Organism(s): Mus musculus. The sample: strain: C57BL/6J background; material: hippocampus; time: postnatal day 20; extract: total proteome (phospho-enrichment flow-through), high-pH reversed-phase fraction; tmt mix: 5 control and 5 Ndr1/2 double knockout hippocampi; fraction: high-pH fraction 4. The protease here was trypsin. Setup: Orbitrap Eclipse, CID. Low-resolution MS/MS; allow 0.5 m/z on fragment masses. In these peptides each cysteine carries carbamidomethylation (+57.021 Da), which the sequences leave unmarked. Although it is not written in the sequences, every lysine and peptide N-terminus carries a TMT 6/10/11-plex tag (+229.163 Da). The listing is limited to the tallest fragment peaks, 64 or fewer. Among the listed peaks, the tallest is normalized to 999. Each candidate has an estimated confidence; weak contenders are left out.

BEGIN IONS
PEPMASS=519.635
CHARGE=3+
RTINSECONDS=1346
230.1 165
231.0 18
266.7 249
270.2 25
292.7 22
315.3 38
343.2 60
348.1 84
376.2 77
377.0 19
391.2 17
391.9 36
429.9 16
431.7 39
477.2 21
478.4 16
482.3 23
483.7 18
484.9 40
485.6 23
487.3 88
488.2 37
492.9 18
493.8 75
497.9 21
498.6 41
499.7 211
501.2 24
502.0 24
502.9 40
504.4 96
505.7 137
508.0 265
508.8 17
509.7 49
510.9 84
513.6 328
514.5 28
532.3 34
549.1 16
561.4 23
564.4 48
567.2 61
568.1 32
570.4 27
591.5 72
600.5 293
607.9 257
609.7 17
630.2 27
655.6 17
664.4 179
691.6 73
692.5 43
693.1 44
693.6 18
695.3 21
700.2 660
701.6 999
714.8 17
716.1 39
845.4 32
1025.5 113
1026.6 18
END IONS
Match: ISHQSQDRK
Conf.: 99%
Mods: only the fixed ones
Elemental formula: C60[13C]8H115N19[15N]2O20
Source protein: 14 kDa phosphohistidine phosphatase (Phpt1, Q9DAK9)
Position in protein: 78-86
Measured neutral mass: 1555.883 Da
Order taken from the database: Q6-D7
Identified fragments: 376.2 -> y1; 532.3 -> y2; 266.7 -> y2^2; 431.7 -> y5^2; 564.4 -> y7^2; 607.9 -> y8^2; 343.2 -> b1; 567.2 -> b3; 695.3 -> b4; 348.1 -> b4^2; 391.9 -> b5^2; 1025.5 -> b7; 591.5 -> b8^2; 504.4 -> b7-H2O^2; 377.0 -> y1 iso1; 1026.6 -> b7 iso1